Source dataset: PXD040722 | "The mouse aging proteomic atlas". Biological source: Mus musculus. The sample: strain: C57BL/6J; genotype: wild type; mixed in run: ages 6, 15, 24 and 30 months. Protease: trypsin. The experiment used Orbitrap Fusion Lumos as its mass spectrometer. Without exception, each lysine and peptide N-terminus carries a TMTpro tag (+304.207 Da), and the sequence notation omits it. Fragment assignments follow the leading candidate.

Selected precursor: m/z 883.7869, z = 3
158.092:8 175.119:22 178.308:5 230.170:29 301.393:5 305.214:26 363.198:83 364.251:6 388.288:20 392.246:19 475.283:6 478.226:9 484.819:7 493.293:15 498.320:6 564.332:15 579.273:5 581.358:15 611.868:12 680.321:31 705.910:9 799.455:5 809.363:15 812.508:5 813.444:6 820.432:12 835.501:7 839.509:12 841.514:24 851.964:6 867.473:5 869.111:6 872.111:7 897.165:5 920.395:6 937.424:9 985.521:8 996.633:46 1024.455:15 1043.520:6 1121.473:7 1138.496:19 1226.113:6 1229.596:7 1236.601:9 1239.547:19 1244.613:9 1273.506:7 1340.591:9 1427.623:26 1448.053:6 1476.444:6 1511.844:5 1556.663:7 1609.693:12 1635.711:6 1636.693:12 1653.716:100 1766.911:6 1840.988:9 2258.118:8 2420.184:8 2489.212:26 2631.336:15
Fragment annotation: 175.119 = y1 +R | 363.198 = y3 +ST | 478.226 = y4 +D | 579.273 = y5 +T | 680.321 = y6 +T | 809.363 = y7 +E | 937.424 = y8 +Q | 1024.455 = y9 +S | 1138.496 = y10 +N | 1239.547 = y11 +T | 1340.591 = y12 +T | 1427.623 = y13 +S | 1556.663 = y14 +E | 1653.716 = y15 +P | 1043.520 = y16^2 +K | 2258.118 = y18 +TA | 392.246 = b1 +S | 493.293 = b2 +T | 564.332 = b3 +A | 996.633 = b4 +K | 611.868 = b6^2 +PE | 705.910 = b8^2 +ST | 1511.844 = b9 +T | 1840.988 = b12 +NSQ | 985.521 = b13^2 +E | 158.092 = y1-NH3 | 920.395 = y8-NH3 | 1121.473 = y10-NH3 | 1635.711 = y15-H2O | 1636.693 = y15-NH3 | 475.283 = b2-H2O | 1229.596 = b18-NH3^2 | 364.251 = a1 | 305.214 = whole tag
Best match: STAKPESTTNSQETTDSTR (0.99)
PTMs: only the fixed ones
Monoisotopic mass: 2648.3386 Da
Error: +0.1 ppm
Explained intensity: 67%
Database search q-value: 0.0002
Organism: Mus musculus
Neutral mass: 2648.339 Da